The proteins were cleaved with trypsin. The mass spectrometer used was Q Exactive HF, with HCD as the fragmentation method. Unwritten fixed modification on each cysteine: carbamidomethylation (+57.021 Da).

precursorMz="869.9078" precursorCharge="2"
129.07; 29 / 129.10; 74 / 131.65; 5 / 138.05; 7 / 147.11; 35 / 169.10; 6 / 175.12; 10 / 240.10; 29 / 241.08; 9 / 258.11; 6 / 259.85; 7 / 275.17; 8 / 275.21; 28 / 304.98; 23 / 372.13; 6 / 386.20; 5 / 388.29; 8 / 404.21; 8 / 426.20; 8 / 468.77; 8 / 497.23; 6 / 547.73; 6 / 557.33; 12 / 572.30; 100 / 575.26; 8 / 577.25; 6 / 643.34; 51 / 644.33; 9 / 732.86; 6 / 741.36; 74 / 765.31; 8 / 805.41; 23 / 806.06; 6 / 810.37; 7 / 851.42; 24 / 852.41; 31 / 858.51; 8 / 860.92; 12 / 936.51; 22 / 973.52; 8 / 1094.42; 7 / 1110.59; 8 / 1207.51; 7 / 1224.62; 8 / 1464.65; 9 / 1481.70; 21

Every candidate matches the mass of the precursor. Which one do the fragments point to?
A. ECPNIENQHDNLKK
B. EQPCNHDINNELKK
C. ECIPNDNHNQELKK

B (EQPCNHDINNELKK). How many b and y ions does each candidate match? 4 for A, 11 for B and 6 for C.

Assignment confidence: confident
Peak assignments: 147.11 -> y1; 275.21 -> y2; 388.29 -> y3; 858.51 -> y7; 973.52 -> y8; 1110.59 -> y9; 1224.62 -> y10; 1481.70 -> y12; 741.36 -> y12^2; 805.41 -> y13^2; 258.11 -> b2; 129.10 -> y1-H2O; 732.86 -> y12-NH3^2; 240.10 -> b2-H2O; 241.08 -> b2-NH3; 860.92 -> p-H2O^2; 372.13 -> internal PCN